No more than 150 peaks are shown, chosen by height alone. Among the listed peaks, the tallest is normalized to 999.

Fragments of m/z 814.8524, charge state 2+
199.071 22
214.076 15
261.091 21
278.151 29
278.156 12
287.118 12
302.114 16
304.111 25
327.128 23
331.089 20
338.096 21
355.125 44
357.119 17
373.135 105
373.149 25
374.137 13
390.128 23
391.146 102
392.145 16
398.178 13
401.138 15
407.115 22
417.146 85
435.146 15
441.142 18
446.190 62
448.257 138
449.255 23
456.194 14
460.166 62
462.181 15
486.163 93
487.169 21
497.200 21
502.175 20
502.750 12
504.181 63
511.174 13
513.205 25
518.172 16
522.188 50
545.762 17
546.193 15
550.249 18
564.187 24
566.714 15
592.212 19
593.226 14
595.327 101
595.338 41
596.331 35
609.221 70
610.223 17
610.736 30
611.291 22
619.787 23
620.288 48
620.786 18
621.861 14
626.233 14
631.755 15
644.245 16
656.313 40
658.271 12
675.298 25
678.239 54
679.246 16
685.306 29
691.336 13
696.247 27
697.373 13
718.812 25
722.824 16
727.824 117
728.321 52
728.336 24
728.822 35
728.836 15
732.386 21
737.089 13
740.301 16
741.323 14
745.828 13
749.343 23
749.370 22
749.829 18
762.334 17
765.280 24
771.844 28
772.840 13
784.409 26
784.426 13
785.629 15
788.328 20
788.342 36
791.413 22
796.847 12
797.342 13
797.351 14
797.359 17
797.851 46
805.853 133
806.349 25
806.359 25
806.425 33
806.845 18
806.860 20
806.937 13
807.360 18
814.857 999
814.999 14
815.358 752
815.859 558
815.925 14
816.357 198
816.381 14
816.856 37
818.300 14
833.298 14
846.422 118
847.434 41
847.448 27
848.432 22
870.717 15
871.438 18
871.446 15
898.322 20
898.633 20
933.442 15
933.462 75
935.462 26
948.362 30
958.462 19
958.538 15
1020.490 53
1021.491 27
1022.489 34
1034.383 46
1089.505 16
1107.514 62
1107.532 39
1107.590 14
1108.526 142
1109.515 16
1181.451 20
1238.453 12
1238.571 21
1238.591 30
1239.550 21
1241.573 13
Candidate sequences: {"SSSEMSSSGGHFGLKM": "99%"}
Modified residues: none; Bond coverage: 11 of 15; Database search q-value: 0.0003; From protein: Seminal vesicle secretory protein 5 (Svs5, P30933); Neutral mass: 1627.690 Da; Residues whose order the peaks leave open: S3-E4, K15-M16
Fragment assignments: 261.09: internal-EM, 278.15: y2, 373.14: b4-H2O, 374.14: b4-H2O 13C, 391.15: b4, 392.15: b4 13C, 448.26: y4, 504.18: b5-H2O, 522.19: b5, 545.76: y11-NH3++, 595.33: y5, 596.33: y5 13C, 609.22: b6, 610.22: b6 13C, 610.74: b13-H2O++, 619.79: y12++, 675.30: y13-H2O++, 678.24: b7-H2O, 679.25: b7-H2O 13C, 696.25: b7, 718.81: y14-H2O++, 727.82: y14++, 728.32: y14++ 13C, 728.82: y14++ 13C2, 732.39: y6, 762.33: y15-H2O++, 765.28: b8-H2O, 805.85: p-H2O++, 806.35: p-H2O++ 13C, 806.36: p-H2O++ 13C, 806.85: p-H2O++ 13C2, 806.86: p-H2O++ 13C2, 807.36: p-H2O++ 13C3, 814.86: p++, 815.36: p++ 13C, 815.86: p++ 13C2, 816.36: p++ 13C3, 846.42: y8, 933.46: y9, 1020.49: y10, 1021.49: y10 13C, 1022.49: y10 13C2, 1034.38: b11, 1089.51: y11-H2O, 1107.53: y11, 1181.45: b12, 1238.45: b13, 1238.57: y12

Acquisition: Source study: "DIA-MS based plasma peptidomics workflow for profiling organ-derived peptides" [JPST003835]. The sample comes from Mus musculus. The sample: material: muscle; extract: endogenous peptide extract. Protease: none. Mass spectrometer: timsTOF HT.